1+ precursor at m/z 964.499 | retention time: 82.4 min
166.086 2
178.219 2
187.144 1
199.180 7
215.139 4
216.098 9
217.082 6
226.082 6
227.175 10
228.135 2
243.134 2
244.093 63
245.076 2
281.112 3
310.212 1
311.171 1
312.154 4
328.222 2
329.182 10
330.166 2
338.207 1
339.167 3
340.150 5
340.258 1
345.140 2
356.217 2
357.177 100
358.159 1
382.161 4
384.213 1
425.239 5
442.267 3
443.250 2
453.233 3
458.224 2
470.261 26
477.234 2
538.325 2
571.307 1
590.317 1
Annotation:
m/z 166.086: y1
m/z 187.144: internal-IT-CO
m/z 199.180: internal-II-CO
m/z 215.139: internal-IT
m/z 216.098: a2
m/z 217.082: internal-TD
m/z 227.175: internal-II
m/z 243.134: internal-EI
m/z 244.093: b2
m/z 281.112: y2
m/z 310.212: internal-IIT-H2O
m/z 312.154: internal-ITD-H2O
m/z 328.222: internal-IIT
m/z 329.182: a3
m/z 330.166: internal-ITD
m/z 338.207: internal-EII-H2O
m/z 340.258: internal-III
m/z 356.217: internal-EII
m/z 357.177: b3
m/z 382.161: y3
m/z 442.267: a4
m/z 443.250: internal-IITD
m/z 453.233: b4-NH3
m/z 470.261: b4
m/z 477.234: y4-H2O
m/z 590.317: y5-H2O
Best match: NEIIITDF
ID confidence: very strong
PTMs: none; Molecular formula: C44H69N9O15; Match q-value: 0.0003; Protein's organism: Homo sapiens; Measured neutral mass: 963.492 Da; Residues the ladder does not order: N1-E2

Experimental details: The sample analysed here came from Homo sapiens. Recorded for this sample: extract: HLA-I bound peptides (immunoprecipitation). The spectra come from peptides that were not subjected to protease digestion. Instrument and fragmentation method: Orbitrap Fusion Lumos, HCD.